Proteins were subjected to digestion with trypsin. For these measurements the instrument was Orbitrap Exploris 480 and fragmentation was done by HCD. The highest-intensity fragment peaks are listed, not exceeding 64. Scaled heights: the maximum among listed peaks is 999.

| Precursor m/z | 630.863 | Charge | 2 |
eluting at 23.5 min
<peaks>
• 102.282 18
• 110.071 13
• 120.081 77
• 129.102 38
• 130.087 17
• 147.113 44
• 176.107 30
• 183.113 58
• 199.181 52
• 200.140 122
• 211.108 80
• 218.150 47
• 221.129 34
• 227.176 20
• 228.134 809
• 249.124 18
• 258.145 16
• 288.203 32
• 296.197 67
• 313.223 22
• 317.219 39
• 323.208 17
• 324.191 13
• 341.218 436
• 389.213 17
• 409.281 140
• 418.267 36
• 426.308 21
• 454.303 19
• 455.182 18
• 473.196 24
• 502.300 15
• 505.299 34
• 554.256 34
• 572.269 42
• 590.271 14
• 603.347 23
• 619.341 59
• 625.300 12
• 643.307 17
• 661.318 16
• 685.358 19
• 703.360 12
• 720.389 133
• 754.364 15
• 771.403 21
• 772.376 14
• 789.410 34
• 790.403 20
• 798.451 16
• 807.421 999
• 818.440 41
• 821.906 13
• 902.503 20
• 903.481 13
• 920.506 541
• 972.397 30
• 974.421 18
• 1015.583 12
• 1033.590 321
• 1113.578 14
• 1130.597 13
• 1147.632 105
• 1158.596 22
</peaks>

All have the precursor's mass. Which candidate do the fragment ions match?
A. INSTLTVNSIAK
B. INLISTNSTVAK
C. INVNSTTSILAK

Candidate B. b and y ions matched to peaks: 6 for A, 14 for B and 5 for C.

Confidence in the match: confident
Ion assignments: 129.10 y1-H2O, 130.09 y1-NH3, 147.11 y1, 199.18 LI-CO internal, 200.14 a2, 211.11 b2-NH3, 218.15 y2, 227.18 LI internal, 228.13 b2, 313.22 a3, 317.22 y3, 323.21 b3-H2O, 324.19 b3-NH3, 341.22 b3, 418.27 y4, 426.31 a4, 454.30 b4, 505.30 y5, 619.34 y6, 703.36 y7-NH3, 720.39 y7, 789.41 y8-H2O, 807.42 y8, 902.50 y9-H2O, 903.48 y9-NH3, 920.51 y9, 1015.58 y10-H2O, 1033.59 y10, 1130.60 y11-NH3, 1147.63 y11
Another precursor seems to contribute: FTVEGHTDSVGSATLNQK/3 at m/z 630.98, with 249.12 b2, 389.21 y3, 502.30 y4, 603.35 y5, 818.44 y8, 974.42 b9